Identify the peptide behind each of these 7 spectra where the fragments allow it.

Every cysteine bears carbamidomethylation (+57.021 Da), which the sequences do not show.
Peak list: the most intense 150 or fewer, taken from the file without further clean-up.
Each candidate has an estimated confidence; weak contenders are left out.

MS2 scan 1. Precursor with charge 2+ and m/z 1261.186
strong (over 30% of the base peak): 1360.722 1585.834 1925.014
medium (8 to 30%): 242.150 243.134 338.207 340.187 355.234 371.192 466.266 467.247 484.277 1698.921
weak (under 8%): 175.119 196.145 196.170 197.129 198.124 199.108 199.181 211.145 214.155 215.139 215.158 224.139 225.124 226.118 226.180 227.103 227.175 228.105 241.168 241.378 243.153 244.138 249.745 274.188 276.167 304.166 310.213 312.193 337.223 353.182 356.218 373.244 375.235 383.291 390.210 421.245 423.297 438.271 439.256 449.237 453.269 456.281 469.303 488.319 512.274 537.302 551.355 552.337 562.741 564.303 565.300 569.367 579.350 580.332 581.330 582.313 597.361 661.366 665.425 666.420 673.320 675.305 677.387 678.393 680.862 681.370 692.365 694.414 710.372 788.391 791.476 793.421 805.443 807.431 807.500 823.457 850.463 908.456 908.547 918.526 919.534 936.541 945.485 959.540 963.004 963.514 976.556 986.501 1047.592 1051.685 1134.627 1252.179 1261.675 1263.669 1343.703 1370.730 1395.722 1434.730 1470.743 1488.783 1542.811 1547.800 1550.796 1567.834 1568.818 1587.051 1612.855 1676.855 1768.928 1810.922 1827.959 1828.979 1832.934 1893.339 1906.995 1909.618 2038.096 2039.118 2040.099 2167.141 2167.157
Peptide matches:
1. QLIELPELPQPESAGQLW(kyn)LTVR | 0.90
Molecular formula: C114H185N29O35
Calculated mass: 2520.3588 Da
Stretches of unproven order: Q1-L2
Peak assignments:
- 175.12: y1
- 197.13: int(LT-H2O)
- 198.12: int(PQ-CO)
- 199.11: int(PE-CO)
- 199.18: int(LI-CO)
- 211.15: int(LP)
- 214.16: a2
- 215.14: int(LT)
- 215.16: a2 13C
- 224.14: b2-H2O
- 225.12: b2-NH3
- 226.12: int(PQ)
- 227.10: int(PE)
- 227.18: int(LI)
- 228.11: int(PE) 13C
- 242.15: b2
- 243.13: int(IE)
- 243.15: b2 13C
- 244.14: int(IE) 13C
- 274.19: y2
- 304.17: int(LW(kyn))
- 337.22: b3-H2O
- 338.21: b3-NH3
- 340.19: int(ELP)
- 355.23: b3
- 356.22: int(LIE)
- 375.24: y3
- 453.27: int(IELP)
- 456.28: a4
- 466.27: b4-H2O
- 467.25: b4-NH3
- 469.30: int(LIEL)
- 484.28: b4
- 488.32: y4
- 565.30: int(PELPQ)
- 569.37: a5
- 579.35: b5-H2O
- 580.33: b5-NH3
- 597.36: b5
- 661.37: y5-NH3
- 666.42: a6
- 677.39: b6-NH3
- 678.39: y5
- 680.86: y12 2+
- 694.41: b6
- 791.48: y6
- 793.42: y14 2+
- 805.44: b7-H2O
- 823.46: b7
- 908.55: a8
- 918.53: b8-H2O
- 919.53: y7
- 936.54: b8
- 959.54: y8-NH3
- 963.00: y17 2+
- 963.51: y17 2+ 13C
- 976.56: y8
- 1047.59: y9
- 1134.63: y10
- 1252.18: parent-H2O 2+
- 1263.67: y11
- 1343.70: y12-NH3
- 1360.72: y12
- 1370.73: b12-NH3
- 1488.78: y13
- 1567.83: y14-H2O
- 1568.82: y14-NH3
- 1585.83: y14
- 1698.92: y15
- 1810.92: y16-NH3
- 1827.96: y16
- 1907.00: y17-H2O
- 1925.01: y17
- 2038.10: y18
- 2167.14: y19

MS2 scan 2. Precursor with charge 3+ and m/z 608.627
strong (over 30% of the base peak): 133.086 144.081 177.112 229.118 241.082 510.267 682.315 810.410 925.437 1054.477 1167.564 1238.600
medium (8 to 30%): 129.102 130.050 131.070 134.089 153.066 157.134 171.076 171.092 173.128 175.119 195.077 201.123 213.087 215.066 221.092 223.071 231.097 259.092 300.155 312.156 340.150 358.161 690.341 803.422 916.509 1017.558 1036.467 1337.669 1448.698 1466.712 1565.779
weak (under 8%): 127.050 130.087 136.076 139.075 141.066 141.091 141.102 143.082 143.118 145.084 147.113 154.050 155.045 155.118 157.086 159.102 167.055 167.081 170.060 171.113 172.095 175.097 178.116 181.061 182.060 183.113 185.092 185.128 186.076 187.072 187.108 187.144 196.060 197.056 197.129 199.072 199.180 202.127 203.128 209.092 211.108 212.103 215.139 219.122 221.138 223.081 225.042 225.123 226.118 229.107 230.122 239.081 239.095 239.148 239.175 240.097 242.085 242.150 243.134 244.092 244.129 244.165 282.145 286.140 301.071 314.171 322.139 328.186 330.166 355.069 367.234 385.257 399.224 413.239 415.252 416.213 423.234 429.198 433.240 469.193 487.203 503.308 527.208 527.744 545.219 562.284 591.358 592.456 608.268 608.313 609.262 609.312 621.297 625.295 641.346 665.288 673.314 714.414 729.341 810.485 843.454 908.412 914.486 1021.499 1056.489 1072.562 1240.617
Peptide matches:
1. (ac)-DTVEVALEDKGDSTFR | 0.85
2. other | 0.15
Molecular formula: C77H122N20O31
Calculated mass: 1822.8585 Da
Stretches of unproven order: D1-T2, T14-F15
Peak assignments:
- 130.05: a1
- 143.12: int(VA-CO)
- 157.13: int(AL-CO)
- 171.11: int(VA)
- 173.13: int(TV-CO)
- 175.12: y1
- 183.11: int(TV-H2O)
- 185.13: int(AL)
- 201.12: int(TV)
- 202.13: int(TV) 13C
- 211.11: int(VE-H2O)
- 215.14: int(LE-CO)
- 225.12: int(LE-H2O)
- 229.12: int(VE)
- 230.12: int(VE) 13C
- 231.10: a2
- 241.08: b2-H2O
- 242.09: b2-H2O 13C
- 243.13: int(LE)
- 244.13: int(DK)
- 259.09: b2
- 282.15: int(EVA-H2O)
- 300.16: int(EVA)
- 314.17: int(ALE)
- 328.19: int(VEV)
- 330.17: a3
- 340.15: b3-H2O
- 358.16: b3
- 399.22: int(VEVA)
- 413.24: int(EVAL)
- 423.23: y3
- 429.20: int(ALED)
- 469.19: b4-H2O
- 487.20: b4
- 510.27: y4
- 527.74: y9 2+
- 625.30: y5
- 665.29: y6-NH3
- 682.32: y6
- 810.41: y7
- 908.41: y8-NH3
- 925.44: y8
- 1036.47: y9-H2O
- 1054.48: y9
- 1167.56: y10
- 1238.60: y11
- 1337.67: y12
- 1448.70: y13-H2O
- 1466.71: y13
- 1565.78: y14

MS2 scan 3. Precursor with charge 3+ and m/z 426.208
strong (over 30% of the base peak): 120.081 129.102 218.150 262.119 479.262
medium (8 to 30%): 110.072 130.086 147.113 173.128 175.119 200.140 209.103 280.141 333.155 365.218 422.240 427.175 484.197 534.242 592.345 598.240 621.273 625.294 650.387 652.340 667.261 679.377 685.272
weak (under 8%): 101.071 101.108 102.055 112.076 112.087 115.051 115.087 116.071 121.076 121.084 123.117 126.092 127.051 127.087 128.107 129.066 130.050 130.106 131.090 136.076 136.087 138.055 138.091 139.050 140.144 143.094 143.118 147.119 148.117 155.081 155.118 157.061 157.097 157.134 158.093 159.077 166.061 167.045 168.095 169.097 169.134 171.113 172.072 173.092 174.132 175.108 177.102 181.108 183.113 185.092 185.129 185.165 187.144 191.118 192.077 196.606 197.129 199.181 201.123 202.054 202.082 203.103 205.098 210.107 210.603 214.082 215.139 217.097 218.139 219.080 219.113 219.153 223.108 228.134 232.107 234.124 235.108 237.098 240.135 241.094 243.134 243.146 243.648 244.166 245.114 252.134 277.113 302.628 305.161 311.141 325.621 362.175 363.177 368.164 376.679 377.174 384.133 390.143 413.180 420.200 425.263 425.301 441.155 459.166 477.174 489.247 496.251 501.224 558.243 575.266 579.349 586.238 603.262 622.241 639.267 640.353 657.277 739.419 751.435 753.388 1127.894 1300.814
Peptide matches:
1. AHAM(ox)GNSLGGFAK | 0.99
Molecular formula: C54H85N17O17S
Calculated mass: 1275.6030 Da
Stretches of unproven order: A1-H2, M4-G5
Peak assignments:
- 101.11: immonium K
- 110.07: immonium H
- 115.05: int(GG)
- 120.08: immonium F
- 121.08: immonium F 13C
- 129.10: y1-H2O
- 130.09: y1-NH3
- 130.11: y1-H2O 13C
- 131.09: y1-NH3 13C
- 143.12: int(LG-CO)
- 147.11: y1
- 148.12: y1 13C
- 171.11: int(LG)
- 172.07: int(GN)
- 177.10: int(GF-CO)
- 181.11: a2
- 183.11: y3 2+
- 191.12: int(FA-CO)
- 200.14: y2-H2O
- 201.12: y2-NH3
- 202.08: int(NS)
- 205.10: int(GF)
- 209.10: b2
- 210.11: b2 13C
- 218.15: y2
- 219.08: int(AM(ox))
- 219.11: int(FA)
- 219.15: y2 13C
- 228.13: int(LGG)
- 240.14: y5 2+
- 262.12: int(GGF)
- 280.14: b3
- 333.16: int(GGFA)
- 363.18: b4-CH4SO
- 365.22: y3
- 390.14: int(AM(ox)GN)
- 420.20: parent-H2O 3+
- 422.24: y4
- 479.26: y5
- 484.20: b5
- 534.24: b6-CH4SO
- 592.35: y6
- 598.24: b6
- 621.27: b7-CH4SO
- 657.28: a7
- 667.26: b7-H2O
- 679.38: y7
- 685.27: b7

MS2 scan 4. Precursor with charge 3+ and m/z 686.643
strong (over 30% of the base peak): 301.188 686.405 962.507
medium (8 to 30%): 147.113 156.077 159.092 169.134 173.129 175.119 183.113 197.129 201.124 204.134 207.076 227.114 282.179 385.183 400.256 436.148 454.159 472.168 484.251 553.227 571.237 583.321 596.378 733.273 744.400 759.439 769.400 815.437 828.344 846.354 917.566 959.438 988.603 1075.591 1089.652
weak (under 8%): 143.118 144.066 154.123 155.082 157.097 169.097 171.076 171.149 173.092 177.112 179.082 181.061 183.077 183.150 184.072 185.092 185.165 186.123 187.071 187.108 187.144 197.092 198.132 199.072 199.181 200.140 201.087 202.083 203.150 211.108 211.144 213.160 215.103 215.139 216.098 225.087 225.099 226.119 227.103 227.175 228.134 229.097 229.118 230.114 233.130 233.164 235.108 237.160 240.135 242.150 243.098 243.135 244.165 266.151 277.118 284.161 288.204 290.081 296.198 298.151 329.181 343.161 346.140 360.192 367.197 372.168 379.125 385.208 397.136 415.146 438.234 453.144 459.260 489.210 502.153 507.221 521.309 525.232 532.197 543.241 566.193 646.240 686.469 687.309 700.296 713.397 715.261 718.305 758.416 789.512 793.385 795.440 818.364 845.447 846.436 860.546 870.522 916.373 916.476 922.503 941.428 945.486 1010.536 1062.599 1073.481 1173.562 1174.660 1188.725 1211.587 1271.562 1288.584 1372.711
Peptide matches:
1. (ac)-EAGDGVFECEYYPVVPGK | 0.85
2. other | 0.15
Molecular formula: C93H132N20O31S
Calculated mass: 2056.9088 Da
Stretches of unproven order: E1-A2, G3-D4, C9-E10, P13-V14
Peak assignments:
- 144.07: a1
- 147.11: y1
- 186.12: y2-H2O
- 187.11: y2-NH3
- 204.13: y2
- 215.10: a2
- 225.09: b2-H2O
- 243.10: b2
- 284.16: y3-NH3
- 296.20: int(PVV)
- 301.19: y3
- 360.19: int(YPV)
- 397.14: b4-H2O
- 400.26: y4
- 415.15: b4
- 453.14: int(CEY)
- 454.16: b5-H2O
- 459.26: int(YPVV)
- 472.17: b5
- 543.24: a6
- 553.23: b6-H2O
- 566.19: int(FECE)
- 571.24: b6
- 596.38: y6
- 700.30: b7-H2O
- 718.31: b7
- 759.44: y7
- 922.50: y8
- 1211.59: y10

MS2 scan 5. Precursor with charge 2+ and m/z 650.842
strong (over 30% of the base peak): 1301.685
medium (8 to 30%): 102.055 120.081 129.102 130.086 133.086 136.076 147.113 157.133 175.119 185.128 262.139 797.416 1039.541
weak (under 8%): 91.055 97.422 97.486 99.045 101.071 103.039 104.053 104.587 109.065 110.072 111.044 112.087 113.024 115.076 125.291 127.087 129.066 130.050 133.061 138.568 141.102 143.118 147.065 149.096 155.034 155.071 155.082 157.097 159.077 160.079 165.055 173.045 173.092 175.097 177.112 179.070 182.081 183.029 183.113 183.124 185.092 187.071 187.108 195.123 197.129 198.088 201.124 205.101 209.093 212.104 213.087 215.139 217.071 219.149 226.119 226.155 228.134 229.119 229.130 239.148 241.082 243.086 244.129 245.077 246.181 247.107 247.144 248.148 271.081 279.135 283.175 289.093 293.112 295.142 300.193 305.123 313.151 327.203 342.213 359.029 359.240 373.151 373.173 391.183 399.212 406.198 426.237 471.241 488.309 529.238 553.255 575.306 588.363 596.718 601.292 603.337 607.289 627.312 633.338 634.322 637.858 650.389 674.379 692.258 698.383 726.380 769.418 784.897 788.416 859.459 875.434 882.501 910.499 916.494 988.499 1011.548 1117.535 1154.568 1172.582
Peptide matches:
1. (+26)-RDTVEVALEDK | 0.65
2. other | 0.35
Peak assignments:
- 102.06: immonium E
- 112.09: immonium R-NH3
- 129.10: y1-H2O
- 130.09: y1-NH3
- 147.11: y1
- 183.12: b1
- 244.13: y2-H2O
- 262.14: y2
- 373.17: y3-H2O
- 391.18: y3
- 399.21: b7 2+
- 575.31: y5
- 627.31: b5
- 674.38: y6
- 698.38: a6
- 726.38: b6
- 769.42: a7
- 797.42: b7
- 882.50: a8
- 910.50: b8
- 1011.55: a9
- 1039.54: b9
- 1154.57: b10

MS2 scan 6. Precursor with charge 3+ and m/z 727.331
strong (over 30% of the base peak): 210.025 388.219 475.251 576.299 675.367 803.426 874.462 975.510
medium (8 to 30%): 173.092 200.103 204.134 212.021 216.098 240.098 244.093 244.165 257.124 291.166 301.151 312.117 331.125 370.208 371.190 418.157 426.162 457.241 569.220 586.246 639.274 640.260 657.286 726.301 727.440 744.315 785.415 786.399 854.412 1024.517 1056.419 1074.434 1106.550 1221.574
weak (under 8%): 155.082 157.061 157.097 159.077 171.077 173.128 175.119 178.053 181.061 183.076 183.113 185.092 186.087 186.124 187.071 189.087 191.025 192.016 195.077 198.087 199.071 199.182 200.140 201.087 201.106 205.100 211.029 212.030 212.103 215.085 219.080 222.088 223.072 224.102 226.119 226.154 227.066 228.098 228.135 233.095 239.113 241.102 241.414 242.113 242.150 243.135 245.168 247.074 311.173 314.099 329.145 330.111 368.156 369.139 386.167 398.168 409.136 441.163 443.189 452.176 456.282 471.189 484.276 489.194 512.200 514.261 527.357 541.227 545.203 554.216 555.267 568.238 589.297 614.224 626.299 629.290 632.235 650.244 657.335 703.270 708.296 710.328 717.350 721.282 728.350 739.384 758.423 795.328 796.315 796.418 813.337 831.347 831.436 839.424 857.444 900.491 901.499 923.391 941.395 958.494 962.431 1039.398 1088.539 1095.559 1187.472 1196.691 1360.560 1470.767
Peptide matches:
1. QQEGE(me)ASSQDMTAQVTSPSGK | 0.90
Molecular formula: C86H142N26O38S
Calculated mass: 2178.9699 Da
Stretches of unproven order: G20-K21
Peak assignments:
- 155.08: int(TA-H2O)
- 157.10: int(SP-CO)
- 159.08: int(AS)
- 171.08: int(TS-H2O)
- 173.09: int(TA)
- 183.08: int(GE(me)-H2O)
- 185.09: int(SP)
- 186.12: y2-H2O
- 187.07: int(EG)
- 189.09: int(TS)
- 198.09: int(SQ-H2O)
- 200.10: int(AQ)
- 200.14: int(QV-CO)
- 201.09: int(GE(me))
- 201.11: int(AQ) 13C
- 204.13: y2
- 205.10: int(MT-CO)
- 215.09: int(MT-H2O)
- 216.10: int(SQ)
- 219.08: int(DM-CO)
- 224.10: int(PSG-H2O)
- 228.14: int(QV)
- 233.10: int(MT)
- 239.11: b2-H2O
- 240.10: b2-NH3
- 241.10: b2-NH3 13C
- 242.11: int(PSG)
- 244.09: int(QD)
- 247.07: int(DM)
- 257.12: b2
- 291.17: y3
- 301.15: int(TAQ)
- 329.15: int(SPSG)
- 331.13: int(SQD)
- 368.16: b3-H2O
- 369.14: b3-NH3
- 370.21: y4-H2O
- 371.19: y4-NH3
- 386.17: b3
- 388.22: y4
- 418.16: int(SSQD)
- 426.16: b4-NH3
- 443.19: b4
- 457.24: y5-H2O
- 475.25: y5
- 568.24: b5-H2O
- 569.22: b5-NH3
- 576.30: y6
- 586.25: b5
- 629.29: a6
- 639.27: b6-H2O
- 640.26: b6-NH3
- 657.29: b6
- 675.37: y7
- 710.33: y14-NH3 2+
- 744.32: b7
- 785.42: y8-H2O
- 786.40: y8-NH3
- 803.43: y8
- 813.34: b8-H2O
- 831.35: b8
- 857.44: y9-NH3
- 874.46: y9
- 941.40: b9-H2O
- 962.43: y19 2+
- 975.51: y10
- 1056.42: b10-H2O
- 1074.43: b10
- 1088.54: y11-H2O
- 1106.55: y11
- 1187.47: b11-H2O
- 1221.57: y12

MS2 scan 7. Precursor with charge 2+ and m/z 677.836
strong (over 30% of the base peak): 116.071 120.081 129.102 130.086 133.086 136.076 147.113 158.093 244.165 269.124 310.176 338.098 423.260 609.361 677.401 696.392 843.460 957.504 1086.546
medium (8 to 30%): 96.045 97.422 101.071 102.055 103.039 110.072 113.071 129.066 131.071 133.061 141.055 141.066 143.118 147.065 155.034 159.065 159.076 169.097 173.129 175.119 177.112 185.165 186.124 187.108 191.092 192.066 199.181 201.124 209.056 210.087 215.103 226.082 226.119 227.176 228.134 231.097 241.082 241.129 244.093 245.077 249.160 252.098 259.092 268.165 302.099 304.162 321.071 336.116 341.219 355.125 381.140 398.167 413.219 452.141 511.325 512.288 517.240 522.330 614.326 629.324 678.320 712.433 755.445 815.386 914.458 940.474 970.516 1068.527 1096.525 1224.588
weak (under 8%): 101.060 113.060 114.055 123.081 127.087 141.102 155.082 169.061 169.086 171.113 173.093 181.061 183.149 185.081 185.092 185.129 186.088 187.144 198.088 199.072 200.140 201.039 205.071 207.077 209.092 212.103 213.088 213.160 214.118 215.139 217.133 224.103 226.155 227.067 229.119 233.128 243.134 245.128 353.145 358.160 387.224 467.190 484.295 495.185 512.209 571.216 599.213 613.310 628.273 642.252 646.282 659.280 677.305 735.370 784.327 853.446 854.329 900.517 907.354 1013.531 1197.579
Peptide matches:
1. (+26)-NQENFSSVLYK | 0.75
2. other | 0.25
Peak assignments:
- 101.07: immonium Q
- 102.06: immonium E
- 113.07: a1
- 120.08: immonium F
- 129.10: y1-H2O
- 130.09: y1-NH3
- 136.08: immonium Y
- 141.07: b1
- 147.11: y1
- 169.10: int(SV-H2O)
- 185.17: int(VL-CO)
- 187.11: int(SV)
- 213.16: int(VL)
- 226.08: int(EN-H2O)
- 241.13: a2
- 244.09: int(EN)
- 252.10: b2-NH3
- 269.12: b2
- 310.18: y2
- 381.14: b3-NH3
- 387.22: int(SSVL)
- 398.17: b3
- 423.26: y3
- 495.19: b4-NH3
- 512.21: b4
- 522.33: y4
- 609.36: y5
- 642.25: b5-NH3
- 659.28: b5
- 696.39: y6
- 843.46: y7
- 940.47: y8-NH3
- 957.50: y8
- 1068.53: y9-H2O
- 1086.55: y9
- 1197.58: y10-NH3

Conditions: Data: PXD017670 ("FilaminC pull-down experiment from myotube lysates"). Species in the dataset: Homo sapiens and Mus musculus. Pull-down study testing whether FILIP1 and other myotube proteins bind differently to two filamin C (FLNc) fragments. His-tagged FLNc domains 1-3 and domains 18-21 on Ni-NTA beads were used as bait in lysates of differentiated mouse C2 myotubes, with empty beads as control; one gel band per lane was analysed. Proteolysis was carried out with trypsin. Source instrument: Q Exactive. The peak lists were processed by MaxQuant, which moves fragments of known charge to their 1+ m/z.